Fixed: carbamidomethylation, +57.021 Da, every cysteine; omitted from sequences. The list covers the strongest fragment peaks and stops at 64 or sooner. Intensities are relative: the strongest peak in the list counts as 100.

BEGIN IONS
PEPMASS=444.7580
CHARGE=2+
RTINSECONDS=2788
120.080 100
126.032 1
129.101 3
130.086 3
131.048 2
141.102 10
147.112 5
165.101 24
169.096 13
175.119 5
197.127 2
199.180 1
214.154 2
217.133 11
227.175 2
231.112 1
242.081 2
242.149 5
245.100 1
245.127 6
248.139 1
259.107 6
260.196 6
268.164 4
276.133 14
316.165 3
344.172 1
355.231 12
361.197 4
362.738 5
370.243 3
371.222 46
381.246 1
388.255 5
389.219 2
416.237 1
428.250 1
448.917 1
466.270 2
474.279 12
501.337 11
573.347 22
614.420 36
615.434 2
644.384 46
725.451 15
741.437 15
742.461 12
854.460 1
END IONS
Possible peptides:
* FPAVIWR, probability 99%
Modifications: none; Calculated monoisotopic mass: 887.5018 Da; Intensity explained: 61%; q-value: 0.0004; Taxon: Caenorhabditis elegans; Measured neutral mass: 887.501 Da; Order taken from the database: none
Peak identities:
m/z 120.080: imm F
m/z 141.102: internal PA-28
m/z 169.096: internal PA
m/z 175.119: y1
m/z 217.133: a2
m/z 245.127: b2
m/z 268.164: internal PAV
m/z 316.165: b3
m/z 344.172: y2-17
m/z 361.197: y2
m/z 371.222: y6(2+)
m/z 381.246: internal PAVI
m/z 474.279: y3
m/z 573.347: y4
m/z 644.384: y5
m/z 741.437: y6

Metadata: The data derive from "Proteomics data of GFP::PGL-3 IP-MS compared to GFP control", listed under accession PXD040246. The sample material stems from Caenorhabditis elegans. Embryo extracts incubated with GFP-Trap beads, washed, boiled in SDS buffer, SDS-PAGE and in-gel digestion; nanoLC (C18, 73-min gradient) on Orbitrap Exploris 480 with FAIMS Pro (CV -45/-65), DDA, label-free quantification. Recorded for this sample: material: embryos; treatment: heat stress (26 °C); extract: GFP-Trap immunoprecipitation. Digestion was done with trypsin. These are HCD spectra acquired on Orbitrap Exploris 480.